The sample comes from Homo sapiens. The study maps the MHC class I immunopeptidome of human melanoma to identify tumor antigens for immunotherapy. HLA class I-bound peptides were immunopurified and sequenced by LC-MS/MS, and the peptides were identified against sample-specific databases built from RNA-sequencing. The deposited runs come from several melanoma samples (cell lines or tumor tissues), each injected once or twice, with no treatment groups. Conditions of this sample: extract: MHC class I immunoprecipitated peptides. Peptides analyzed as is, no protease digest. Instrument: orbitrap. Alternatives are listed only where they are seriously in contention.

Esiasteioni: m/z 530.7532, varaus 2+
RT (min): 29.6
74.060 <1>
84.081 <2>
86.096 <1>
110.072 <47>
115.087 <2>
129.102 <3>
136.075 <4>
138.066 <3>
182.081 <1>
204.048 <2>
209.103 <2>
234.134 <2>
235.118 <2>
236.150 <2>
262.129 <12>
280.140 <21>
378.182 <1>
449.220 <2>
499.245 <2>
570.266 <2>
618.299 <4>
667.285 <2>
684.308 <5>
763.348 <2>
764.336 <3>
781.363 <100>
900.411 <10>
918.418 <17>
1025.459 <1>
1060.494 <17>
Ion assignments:
182.081: y1 +Y
570.266: y4 +MRT
684.308: y5 +N
781.363: y6 +P
918.418: y7 +H
280.140: b3 +AAH
667.285: y5-NH3
763.348: y6-H2O
764.336: y6-NH3
900.411: y7-H2O
262.129: b3-H2O
115.087: a2
1060.494: prec
209.103: int(AH)
235.118: int(HP)
499.245: int(PNMR)
74.060: T immonium
110.072: H immonium
136.075: Y immonium
First choice: AAHPNMRTY, probability 0.99
Molecular formula: C45H69N15O13S
Precursor mass error: -0.1 ppm
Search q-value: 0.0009
From protein: Pleckstrin homology domain-containing family A member 5 (PLEKHA5, Q9HAU0)
Order not shown by the fragments: M6-T8